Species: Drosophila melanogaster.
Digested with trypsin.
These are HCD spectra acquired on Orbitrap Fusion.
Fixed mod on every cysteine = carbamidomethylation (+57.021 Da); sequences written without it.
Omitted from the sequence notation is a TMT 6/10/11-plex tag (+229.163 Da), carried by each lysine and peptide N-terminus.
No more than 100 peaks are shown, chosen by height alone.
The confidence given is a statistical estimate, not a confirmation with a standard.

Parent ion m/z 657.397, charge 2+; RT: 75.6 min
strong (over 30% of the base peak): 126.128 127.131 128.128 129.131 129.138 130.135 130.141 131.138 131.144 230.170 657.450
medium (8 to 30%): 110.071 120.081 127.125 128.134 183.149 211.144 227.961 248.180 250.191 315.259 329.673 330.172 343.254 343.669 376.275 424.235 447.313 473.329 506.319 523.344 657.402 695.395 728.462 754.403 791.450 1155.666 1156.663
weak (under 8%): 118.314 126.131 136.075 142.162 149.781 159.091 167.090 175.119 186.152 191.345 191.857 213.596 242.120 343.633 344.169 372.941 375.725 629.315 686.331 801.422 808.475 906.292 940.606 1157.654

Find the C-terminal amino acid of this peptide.
Lysine (K)

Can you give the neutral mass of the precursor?
Multiplying (m/z − 1.00728) by 2 gives a neutral mass of 1312.779 Da.

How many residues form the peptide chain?
It contains 7 residues.

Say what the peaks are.
376.275: y1, 523.344: y2, 695.395: y4, 808.475: y5, 343.254: b1, 506.319: b2, 791.450: b5, 315.259: a1, 657.402: parent^2, 120.081: imm F, 136.075: imm Y, 230.170: tag ion, 126.128: reporter, 126.131: reporter, 127.125: reporter, 127.131: reporter, 128.128: reporter, 128.134: reporter, 129.131: reporter, 129.138: reporter, 130.135: reporter, 130.141: reporter, 131.138: reporter, 131.144: reporter

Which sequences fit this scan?
LYLGDFK
Confidence: 95%
Competing matches: none close